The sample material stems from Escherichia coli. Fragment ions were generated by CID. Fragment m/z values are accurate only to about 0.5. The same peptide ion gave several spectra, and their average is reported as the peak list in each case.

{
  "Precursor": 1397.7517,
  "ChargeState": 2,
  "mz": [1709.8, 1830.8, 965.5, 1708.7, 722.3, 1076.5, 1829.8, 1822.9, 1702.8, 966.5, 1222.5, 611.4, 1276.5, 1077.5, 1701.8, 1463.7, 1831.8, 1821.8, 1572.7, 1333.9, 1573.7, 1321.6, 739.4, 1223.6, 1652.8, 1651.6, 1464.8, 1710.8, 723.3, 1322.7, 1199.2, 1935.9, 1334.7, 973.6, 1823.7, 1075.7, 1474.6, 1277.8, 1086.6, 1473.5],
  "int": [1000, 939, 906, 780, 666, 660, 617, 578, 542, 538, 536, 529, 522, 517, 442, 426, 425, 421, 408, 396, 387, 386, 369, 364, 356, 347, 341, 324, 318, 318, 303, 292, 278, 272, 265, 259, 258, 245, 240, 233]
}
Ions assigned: 611.4 [y6], 739.4 [y7], 965.5 [y9], 966.5 [y9+i], 973.6 [b8], 1086.6 [b9], 1222.5 [y11], 1223.6 [y11+i], 1321.6 [y12], 1322.7 [y12+i], 1463.7 [y14], 1464.8 [y14+i], 1473.5 [b14], 1474.6 [b14+i], 1572.7 [b15], 1573.7 [b15+i], 1651.6 [y16], 1701.8 [b16], 1702.8 [b16+i], 1708.7 [y17], 1709.8 [y17+i], 1821.8 [y18], 1822.9 [y18+i], 1829.8 [b17]
Sequence: VWIFKGEILGGMAAVEQPEKPAAQPK
Confidence in the match: very likely, 90%
PTMs: none
Chemical formula: C129H204N32O35S
Matched intensity: 62%
Protein's organism: Escherichia coli
Order taken from the database: V1-I8, G11-M12, P18-E19, P21-K26